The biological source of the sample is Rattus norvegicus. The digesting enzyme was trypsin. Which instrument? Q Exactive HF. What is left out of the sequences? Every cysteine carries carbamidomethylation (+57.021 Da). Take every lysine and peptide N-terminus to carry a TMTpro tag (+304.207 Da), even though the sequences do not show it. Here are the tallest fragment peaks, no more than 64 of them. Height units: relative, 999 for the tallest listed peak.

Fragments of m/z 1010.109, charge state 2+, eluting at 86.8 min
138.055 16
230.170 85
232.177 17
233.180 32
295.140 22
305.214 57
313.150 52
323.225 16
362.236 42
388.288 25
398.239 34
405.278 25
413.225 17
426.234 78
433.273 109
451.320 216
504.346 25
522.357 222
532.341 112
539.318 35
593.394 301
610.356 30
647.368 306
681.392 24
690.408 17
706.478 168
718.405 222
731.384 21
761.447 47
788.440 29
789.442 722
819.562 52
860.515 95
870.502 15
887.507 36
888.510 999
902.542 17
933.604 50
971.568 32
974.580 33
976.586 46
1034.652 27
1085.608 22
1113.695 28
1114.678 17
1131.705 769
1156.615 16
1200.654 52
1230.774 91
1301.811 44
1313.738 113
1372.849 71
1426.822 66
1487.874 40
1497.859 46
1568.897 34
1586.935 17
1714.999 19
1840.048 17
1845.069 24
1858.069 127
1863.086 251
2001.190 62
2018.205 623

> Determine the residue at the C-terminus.
Lysine [K].

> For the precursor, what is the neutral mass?
A neutral mass of 2018.203 Da follows from (m/z − 1.00728) × 2.

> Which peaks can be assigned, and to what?
451.320 y1 +K; 522.357 y2 +A; 593.394 y3 +A; 706.478 y4 +I; 819.562 y5 +I; 933.604 y6 +N; 1034.652 y7 +T; 1131.705 y8 +P; 1230.774 y9 +V; 1301.811 y10 +A; 1372.849 y11 +A; 1487.874 y12 +D; 1586.935 y13 +V; 362.236 b1 +G; 433.273 b2 +A; 532.341 b3 +V; 647.368 b4 +D; 718.405 b5 +A; 789.442 b6 +A; 888.510 b7 +V; 1200.654 b10 +PTN; 1313.738 b11 +I; 1426.822 b12 +I; 1497.859 b13 +A; 1568.897 b14 +A; 1113.695 y8-H2O; 1114.678 y8-NH3; 870.502 b7-H2O; 405.278 a2; 504.346 a3; 690.408 a5; 761.447 a6; 860.515 a7; 295.140 internal PTN-H2O; 313.150 internal PTN; 426.234 internal PTNI; 539.318 internal PTNII; 610.356 internal PTNIIA; 305.214 tag ion

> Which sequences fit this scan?
GAVDAAVPTNIIAAK
ID confidence: secure
Lower-ranked matches: n/a

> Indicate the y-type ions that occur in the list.
y1, y2, y3, y4, y5, y6, y7, y8, y9, y10, y11, y12 and y13.

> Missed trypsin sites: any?
None.

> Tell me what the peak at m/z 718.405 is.
Peak at m/z 718.405, assigned b5: the first 5 residues (GAVDA), charge 1+.

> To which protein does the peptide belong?
V-type proton ATPase subunit H (Atp6v1h, A0A8I5ZWI2), residues 8 to 22.